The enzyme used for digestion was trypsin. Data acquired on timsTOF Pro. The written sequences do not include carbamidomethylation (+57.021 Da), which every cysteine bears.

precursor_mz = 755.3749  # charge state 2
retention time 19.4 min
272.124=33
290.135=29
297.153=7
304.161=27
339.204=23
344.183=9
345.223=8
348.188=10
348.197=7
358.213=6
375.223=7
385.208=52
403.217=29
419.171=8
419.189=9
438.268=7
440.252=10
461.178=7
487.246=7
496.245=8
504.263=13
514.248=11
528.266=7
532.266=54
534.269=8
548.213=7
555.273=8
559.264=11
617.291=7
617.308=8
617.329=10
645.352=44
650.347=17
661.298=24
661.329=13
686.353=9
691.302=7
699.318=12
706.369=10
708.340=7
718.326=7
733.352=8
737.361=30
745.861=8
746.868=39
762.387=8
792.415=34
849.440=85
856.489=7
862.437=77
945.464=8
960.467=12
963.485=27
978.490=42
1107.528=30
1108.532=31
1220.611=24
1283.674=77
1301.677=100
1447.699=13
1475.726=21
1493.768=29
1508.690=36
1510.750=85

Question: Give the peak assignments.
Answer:
ion	m/z
y2	304.161
y3	419.189
y5	645.352
y6	792.415
y7	849.440
y9	1107.528
y10	1220.611
y11^2+	661.329
b3	290.135
b4	403.217
b5	532.266
b6	661.298
b7	718.326
b9	978.490
b3-H2O	272.124
b4-H2O	385.208
b5-H2O	514.248
b9-H2O	960.467
a4	375.223
a5	504.263
prec-NH3^2+	746.868
internal TIE	344.183
y9 iso1	1108.532

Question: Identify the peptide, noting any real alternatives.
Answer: STTIEEGFLLDER - very strong